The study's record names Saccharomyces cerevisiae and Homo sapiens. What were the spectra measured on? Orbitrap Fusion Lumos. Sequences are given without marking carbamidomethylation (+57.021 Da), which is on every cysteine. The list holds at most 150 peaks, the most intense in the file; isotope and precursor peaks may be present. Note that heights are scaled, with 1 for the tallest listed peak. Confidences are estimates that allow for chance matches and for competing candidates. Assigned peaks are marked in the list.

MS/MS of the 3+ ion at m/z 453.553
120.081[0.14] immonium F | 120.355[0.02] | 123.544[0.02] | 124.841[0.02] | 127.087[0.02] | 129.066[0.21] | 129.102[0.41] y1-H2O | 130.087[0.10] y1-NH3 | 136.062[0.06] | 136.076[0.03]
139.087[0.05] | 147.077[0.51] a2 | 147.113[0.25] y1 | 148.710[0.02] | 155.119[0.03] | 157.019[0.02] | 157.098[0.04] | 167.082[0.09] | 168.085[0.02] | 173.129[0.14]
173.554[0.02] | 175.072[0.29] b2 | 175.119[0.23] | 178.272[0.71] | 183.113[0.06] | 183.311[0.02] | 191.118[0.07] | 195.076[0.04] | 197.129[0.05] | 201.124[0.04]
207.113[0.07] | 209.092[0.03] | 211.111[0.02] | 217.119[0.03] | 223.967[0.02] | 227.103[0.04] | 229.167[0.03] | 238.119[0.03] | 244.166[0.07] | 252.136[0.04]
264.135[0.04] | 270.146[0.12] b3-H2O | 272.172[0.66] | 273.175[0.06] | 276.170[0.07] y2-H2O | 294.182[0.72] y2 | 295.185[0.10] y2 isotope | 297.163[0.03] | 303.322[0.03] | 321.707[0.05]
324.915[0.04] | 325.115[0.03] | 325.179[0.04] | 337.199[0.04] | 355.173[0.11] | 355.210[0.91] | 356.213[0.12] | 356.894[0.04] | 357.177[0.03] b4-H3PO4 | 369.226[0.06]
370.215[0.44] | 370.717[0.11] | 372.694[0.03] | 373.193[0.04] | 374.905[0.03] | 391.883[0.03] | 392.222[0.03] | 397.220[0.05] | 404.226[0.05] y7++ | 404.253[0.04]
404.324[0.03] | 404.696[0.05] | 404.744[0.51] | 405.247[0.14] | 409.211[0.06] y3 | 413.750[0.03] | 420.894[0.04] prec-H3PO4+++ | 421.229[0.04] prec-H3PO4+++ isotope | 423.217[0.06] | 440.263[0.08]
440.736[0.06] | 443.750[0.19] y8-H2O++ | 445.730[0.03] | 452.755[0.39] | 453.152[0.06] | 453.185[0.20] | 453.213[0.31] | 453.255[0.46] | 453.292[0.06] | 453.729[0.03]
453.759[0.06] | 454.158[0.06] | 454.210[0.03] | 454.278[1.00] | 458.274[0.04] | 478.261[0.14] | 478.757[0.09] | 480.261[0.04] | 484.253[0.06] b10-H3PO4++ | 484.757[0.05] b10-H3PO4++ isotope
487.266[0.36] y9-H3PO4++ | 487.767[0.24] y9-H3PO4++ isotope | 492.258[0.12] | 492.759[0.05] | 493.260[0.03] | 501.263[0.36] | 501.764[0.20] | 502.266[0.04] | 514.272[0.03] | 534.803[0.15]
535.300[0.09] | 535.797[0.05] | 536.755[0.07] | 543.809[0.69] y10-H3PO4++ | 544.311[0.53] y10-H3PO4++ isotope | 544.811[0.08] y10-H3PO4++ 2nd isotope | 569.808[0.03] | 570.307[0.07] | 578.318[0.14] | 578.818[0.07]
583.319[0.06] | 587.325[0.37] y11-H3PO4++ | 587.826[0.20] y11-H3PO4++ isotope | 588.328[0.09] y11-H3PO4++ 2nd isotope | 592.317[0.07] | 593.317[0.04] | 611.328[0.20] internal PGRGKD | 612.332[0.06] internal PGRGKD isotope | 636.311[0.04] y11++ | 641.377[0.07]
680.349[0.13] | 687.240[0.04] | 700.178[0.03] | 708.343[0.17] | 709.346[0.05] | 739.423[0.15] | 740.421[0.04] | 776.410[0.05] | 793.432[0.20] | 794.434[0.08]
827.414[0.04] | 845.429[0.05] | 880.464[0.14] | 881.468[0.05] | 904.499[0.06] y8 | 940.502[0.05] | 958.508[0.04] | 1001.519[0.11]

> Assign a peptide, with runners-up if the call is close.
1. SSLS(ph)PGRGKDFK	high, 99%

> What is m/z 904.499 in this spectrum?
At m/z 904.499: y8, corresponding to the last 8 residues (PGRGKDFK), charge 1+.

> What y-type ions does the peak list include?
y1, y2, y3, y7, y8 and y11.